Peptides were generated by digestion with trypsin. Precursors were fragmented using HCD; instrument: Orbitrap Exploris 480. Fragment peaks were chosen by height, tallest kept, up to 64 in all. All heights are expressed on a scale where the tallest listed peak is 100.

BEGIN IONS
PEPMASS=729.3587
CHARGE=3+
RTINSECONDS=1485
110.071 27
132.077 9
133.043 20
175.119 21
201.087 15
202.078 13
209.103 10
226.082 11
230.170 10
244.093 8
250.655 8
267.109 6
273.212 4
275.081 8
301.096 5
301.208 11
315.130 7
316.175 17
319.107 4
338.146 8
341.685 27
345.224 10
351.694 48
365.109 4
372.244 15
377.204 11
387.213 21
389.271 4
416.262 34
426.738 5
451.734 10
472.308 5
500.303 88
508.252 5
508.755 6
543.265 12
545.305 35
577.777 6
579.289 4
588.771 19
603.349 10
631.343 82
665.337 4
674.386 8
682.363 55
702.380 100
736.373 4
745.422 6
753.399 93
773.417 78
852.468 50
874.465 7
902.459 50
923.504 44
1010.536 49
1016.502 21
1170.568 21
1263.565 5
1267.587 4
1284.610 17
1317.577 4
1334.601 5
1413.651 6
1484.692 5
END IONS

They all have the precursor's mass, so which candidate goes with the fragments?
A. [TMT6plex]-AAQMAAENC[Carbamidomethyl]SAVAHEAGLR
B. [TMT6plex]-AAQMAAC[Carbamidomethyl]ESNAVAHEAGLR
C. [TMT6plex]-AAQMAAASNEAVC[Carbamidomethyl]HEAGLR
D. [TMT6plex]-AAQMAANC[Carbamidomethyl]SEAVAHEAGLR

Answer: A
Match counts for b and y ions: 26 for A, 21 for B, 14 for C and 21 for D.

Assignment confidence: confident
Peak annotations:
b5+: 702.380
y7+: 753.399
b3+: 500.303
b4+: 631.343
b6+: 773.417
y6+: 682.363
b7+: 902.459
y8+: 852.468
y10+: 1010.536
y9+: 923.504
y5+: 545.305
y4+: 416.262
y6++: 341.685
immonium H: 110.071
y1+: 175.119
b8+: 1016.502
y11+: 1170.568
immonium C(cam): 133.043
y12+: 1284.610
b2+: 372.244
internal AE: 201.087
b1+: 301.208
y7++: 377.204
internal EN-H2O: 226.082
intact tag: 230.170
y3+: 345.224
internal AH: 209.103
a4+: 603.349
a5+: 674.386
internal AHE: 338.146
internal NC[Carbamidomethyl]: 275.081
internal EN: 244.093
internal AEN: 315.130
a7+: 874.465
internal HE: 267.109
y13+: 1413.651
a6+: 745.422
y8++: 426.738
internal C[Carbamidomethyl]SA-H2O: 301.096
b11+: 1334.601
a3+: 472.308
b10+: 1263.565
y14+: 1484.692
b11-NH3+: 1317.577
y6-NH3+: 665.337
a1+: 273.212
y7-NH3+: 736.373
y12-NH3+: 1267.587
internal C[Carbamidomethyl]SA: 319.107